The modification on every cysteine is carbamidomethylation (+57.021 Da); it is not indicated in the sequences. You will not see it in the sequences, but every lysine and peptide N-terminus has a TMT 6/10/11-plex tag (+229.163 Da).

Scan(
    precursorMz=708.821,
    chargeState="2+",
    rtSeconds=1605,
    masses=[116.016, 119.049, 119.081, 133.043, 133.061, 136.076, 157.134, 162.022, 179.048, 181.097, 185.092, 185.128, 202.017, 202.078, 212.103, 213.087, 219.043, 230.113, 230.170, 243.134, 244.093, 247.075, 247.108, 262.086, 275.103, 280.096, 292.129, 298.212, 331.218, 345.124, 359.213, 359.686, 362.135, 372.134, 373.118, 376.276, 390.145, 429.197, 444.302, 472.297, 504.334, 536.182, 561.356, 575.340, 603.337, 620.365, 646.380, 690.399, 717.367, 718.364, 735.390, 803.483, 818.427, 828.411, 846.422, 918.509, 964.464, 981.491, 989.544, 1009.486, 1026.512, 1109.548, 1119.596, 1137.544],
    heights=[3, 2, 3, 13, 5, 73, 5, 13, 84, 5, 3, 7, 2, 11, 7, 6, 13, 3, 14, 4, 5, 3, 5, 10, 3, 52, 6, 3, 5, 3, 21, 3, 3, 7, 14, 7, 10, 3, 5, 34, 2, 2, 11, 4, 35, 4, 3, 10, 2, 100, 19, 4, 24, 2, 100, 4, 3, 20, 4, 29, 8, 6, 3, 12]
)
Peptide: ELMDQYQTC
Confidence in the match: confident, 99%
Cleavages seen: 8 of 8
Peptide ends: one end was not made by the enzyme
Order not shown by the fragments: none
Ion assignments:
m/z 718.36: b4
m/z 846.42: b5
m/z 179.05: y1
m/z 136.08: immonium Y
m/z 280.10: y2
m/z 603.34: b3
m/z 472.30: b2
m/z 1009.49: b6
m/z 818.43: a5
m/z 359.21: b1
m/z 981.49: a6
m/z 230.17: intact tag
m/z 133.04: immonium C(cam)
m/z 1137.54: b7
m/z 262.09: y2-18
m/z 390.15: y3-18
m/z 212.10: int. QT-18
m/z 292.13: int. QY
m/z 1109.55: a7
m/z 244.09: int. DQ
m/z 444.30: a2
m/z 331.22: a1
m/z 575.34: a3
m/z 230.11: int. QT
m/z 247.08: int. MD
m/z 828.41: b5-18

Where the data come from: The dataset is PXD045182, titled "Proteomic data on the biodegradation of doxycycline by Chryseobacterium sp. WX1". The sample originates from Chryseobacterium sp. P567. Conditions of this sample: strain: WX1; material: cells; time: 24 h; medium: doxycycline degradation medium. Digestion enzyme: trypsin. Instrument: Orbitrap Exploris 480 (fragmentation by HCD).